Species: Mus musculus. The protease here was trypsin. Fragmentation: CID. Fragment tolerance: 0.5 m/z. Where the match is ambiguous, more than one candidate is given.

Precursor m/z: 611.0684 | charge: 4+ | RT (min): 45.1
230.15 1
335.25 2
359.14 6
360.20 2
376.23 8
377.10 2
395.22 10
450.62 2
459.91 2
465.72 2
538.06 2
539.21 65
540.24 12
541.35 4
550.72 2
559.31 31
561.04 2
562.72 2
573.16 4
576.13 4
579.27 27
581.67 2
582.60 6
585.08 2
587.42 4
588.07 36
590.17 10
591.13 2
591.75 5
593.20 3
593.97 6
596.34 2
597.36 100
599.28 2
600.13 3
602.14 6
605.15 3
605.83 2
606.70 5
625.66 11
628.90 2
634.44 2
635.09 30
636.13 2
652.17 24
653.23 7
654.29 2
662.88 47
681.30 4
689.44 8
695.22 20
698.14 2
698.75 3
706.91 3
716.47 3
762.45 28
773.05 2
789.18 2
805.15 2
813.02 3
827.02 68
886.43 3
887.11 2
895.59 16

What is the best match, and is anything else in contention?
(+229.16)-EPGRYTFEDAQEHIYK(+229.16), 99%

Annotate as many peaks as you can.
y1 (376.23), y1 13C (377.10), y4^2 (395.22), y2 (539.21), y2 13C (540.24), y7^2 (559.31), b13^3 (597.36), b14^3 (635.09), y3 or b4-NH3 (652.17), b9^2 or y14^3 (662.88), y9^2 (681.30), y15^3 (695.22), b11^2 (762.45), b12^2 (827.02), b13^2 (895.59)

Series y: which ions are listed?
y1, y2, y4, y7, y9 and y15.

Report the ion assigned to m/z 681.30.
That's y9^2 at m/z 681.30, in other words the last 9 residues (EDAQEHIYK), charge 2+.

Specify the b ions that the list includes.
b11, b12, b13 and b14.